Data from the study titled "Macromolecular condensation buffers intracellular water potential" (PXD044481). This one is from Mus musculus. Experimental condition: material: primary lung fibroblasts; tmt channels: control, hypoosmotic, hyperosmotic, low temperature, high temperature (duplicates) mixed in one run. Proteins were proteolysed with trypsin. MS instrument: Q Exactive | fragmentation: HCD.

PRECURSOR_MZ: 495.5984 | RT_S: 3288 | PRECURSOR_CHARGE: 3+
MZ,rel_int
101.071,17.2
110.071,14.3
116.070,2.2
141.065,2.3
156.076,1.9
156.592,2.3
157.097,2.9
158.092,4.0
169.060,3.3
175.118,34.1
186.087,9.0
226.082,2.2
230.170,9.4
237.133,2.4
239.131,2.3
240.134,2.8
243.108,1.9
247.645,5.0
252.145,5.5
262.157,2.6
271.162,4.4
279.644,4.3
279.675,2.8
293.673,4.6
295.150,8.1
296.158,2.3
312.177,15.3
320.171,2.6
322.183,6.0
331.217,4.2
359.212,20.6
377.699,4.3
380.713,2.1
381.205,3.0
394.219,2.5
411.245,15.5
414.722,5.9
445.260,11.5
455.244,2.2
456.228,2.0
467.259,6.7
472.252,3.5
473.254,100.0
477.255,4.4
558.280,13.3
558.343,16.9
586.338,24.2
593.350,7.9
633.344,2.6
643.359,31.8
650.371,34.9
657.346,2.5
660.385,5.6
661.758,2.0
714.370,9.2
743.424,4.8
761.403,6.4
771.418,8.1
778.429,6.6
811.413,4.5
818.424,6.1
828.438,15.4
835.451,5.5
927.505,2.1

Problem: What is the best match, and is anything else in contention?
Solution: [TMT6plex]-ENLGQGVM[Oxidation]VHR 99%

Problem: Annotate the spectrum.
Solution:
175.118 y1
312.177 y2
156.592 y2 2+
411.245 y3
558.280 y4
279.644 y4 2+
657.346 y5
714.370 y6
359.212 b1
473.254 b2
586.338 b3
643.359 b4
771.418 b5
828.438 b6
927.505 b7
158.092 y1-NH3
295.150 y2-NH3
394.219 y3-NH3
247.645 y4-CH4SO 2+
593.350 y5-CH4SO
650.371 y6-CH4SO
778.429 y7-CH4SO
835.451 y8-CH4SO
455.244 b2-H2O
456.228 b2-NH3
811.413 b6-NH3
331.217 a1
445.260 a2
558.343 a3
743.424 a5
157.097 int GV
186.087 int GQ
237.133 int VH
243.108 int GQG
101.071 Q immonium
110.071 H immonium
230.170 intact tag

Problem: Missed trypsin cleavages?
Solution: No.